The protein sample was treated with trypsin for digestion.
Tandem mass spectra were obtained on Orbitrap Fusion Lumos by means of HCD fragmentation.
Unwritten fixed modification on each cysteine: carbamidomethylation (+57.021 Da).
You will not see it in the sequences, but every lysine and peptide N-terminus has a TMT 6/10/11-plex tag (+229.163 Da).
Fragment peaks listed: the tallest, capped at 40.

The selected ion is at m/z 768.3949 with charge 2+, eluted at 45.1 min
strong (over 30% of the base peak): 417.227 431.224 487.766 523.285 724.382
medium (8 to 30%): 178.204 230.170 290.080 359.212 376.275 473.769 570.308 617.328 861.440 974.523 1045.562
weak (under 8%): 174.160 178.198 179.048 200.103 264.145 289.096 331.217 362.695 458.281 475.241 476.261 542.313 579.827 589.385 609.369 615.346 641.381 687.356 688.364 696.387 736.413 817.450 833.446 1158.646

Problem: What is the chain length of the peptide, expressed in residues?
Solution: The peptide is 12 residues long.

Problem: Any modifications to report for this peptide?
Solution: No reportable modification.

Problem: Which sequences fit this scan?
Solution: EPNPGHLAIAQC
Conf.: very strong

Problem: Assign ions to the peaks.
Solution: 431.224: b(6)++, 724.382: b(5), 487.766: b(7)++, 523.285: b(8)++, 570.308: b(3), 861.440: b(6), 359.212: b(1), 230.170: cleaved tag, 1045.562: b(8), 974.523: b(7), 290.080: y(2)-NH3, 289.096: y(2)-H2O, 833.446: a(6), 179.048: y(1), 476.261: internal PGHLA, 579.827: b(9)++, 1158.646: b(9), 331.217: a(1), 200.103: internal AQ, 696.387: a(5), 542.313: a(3), 615.346: b(10)++

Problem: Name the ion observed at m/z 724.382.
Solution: You are looking at b(5) at m/z 724.382, which corresponds to the first 5 residues (EPNPG), charge 1+.

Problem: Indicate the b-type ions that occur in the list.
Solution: b1, b3, b5, b6, b7, b8, b9 and b10.

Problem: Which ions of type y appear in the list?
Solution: y1.